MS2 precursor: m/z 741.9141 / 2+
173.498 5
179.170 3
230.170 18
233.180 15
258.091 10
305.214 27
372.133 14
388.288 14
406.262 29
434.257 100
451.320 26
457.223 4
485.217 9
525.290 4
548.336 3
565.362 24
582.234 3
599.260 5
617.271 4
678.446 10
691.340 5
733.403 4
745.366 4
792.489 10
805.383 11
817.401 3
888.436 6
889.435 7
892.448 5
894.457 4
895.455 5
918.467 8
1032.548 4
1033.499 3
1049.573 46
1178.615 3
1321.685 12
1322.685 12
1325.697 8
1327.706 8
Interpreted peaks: 451.320 y1+ +K(tmtpro) | 565.362 y2+ +N | 678.446 y3+ +L | 792.489 y4+ +N | 1049.573 y6+ +PC(cam) | 525.290 y6++ | 434.257 b1+ +(tmtpro)-E | 691.340 b3+ +PC(cam) | 805.383 b4+ +N | 918.467 b5+ +L | 548.336 y2-NH3+ | 1032.548 y6-NH3+ | 406.262 a1+ | 733.403 precursor-NH3++ | 258.091 PC(cam) internal | 372.133 PC(cam)N internal | 485.217 PC(cam)NL internal | 599.260 PC(cam)NLN internal | 305.214 tag ion
Hits:
  (tmtpro)-EPC(cam)NLNK(tmtpro), 99%
PTMs: a TMTpro tag on the N-terminus, carbamidomethylation on C3 and a TMTpro tag on K7 | Elemental formula: C51[13C]14H109N13[15N]4O19S | Backbone bonds with an ion: 5 of 6 | Source protein: Thrombospondin type-1 domain-containing protein 7A (Thsd7a, F1MA97) | Position in protein: 1200-1206 | Taxon: Rattus norvegicus | Observed mass: 1481.814 Da

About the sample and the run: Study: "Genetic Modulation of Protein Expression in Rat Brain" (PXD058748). organism=Rattus norvegicus. Sample conditions: material: whole brain. Digest: trypsin. Spectra from Orbitrap Fusion, fragmentation method HCD.